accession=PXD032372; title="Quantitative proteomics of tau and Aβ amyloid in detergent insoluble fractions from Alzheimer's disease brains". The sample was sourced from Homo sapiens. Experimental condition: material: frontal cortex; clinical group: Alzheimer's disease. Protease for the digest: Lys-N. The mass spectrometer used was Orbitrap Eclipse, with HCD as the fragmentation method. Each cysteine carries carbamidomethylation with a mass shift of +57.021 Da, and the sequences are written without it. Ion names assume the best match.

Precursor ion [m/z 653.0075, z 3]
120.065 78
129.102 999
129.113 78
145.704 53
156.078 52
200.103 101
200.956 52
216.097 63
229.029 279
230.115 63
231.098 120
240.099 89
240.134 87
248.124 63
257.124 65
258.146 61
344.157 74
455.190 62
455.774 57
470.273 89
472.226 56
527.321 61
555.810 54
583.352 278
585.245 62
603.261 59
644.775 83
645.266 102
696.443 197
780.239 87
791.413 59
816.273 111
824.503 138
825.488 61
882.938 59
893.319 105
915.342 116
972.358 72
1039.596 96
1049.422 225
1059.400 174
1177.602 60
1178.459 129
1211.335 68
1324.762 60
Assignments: y1+ at 120.065 | y2+ at 248.124 | b5+ at 470.273 | b6+ at 583.352 | b7+ at 696.443 | b8+ at 824.503 | b10+ at 1039.596 | b11++ at 555.810 | b16++ at 791.413 | y2-H2O+ at 230.115 | y2-NH3+ at 231.098 | int. SGA at 216.097 | int. GAQ at 257.124 | int. QSQ at 344.157
Best candidate: KAAAQLLQSQAQQSGAQQT
Posterior probability: 0.99
Close rivals: none
Mass error: -0.9 ppm
Share of listed intensity explained: 28%
Cleavages seen: 9 of 18
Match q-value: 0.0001
Precursor neutral mass: 1956.001 Da
Residues whose order the peaks leave open: K1-Q5, S9-Q10, Q12-A16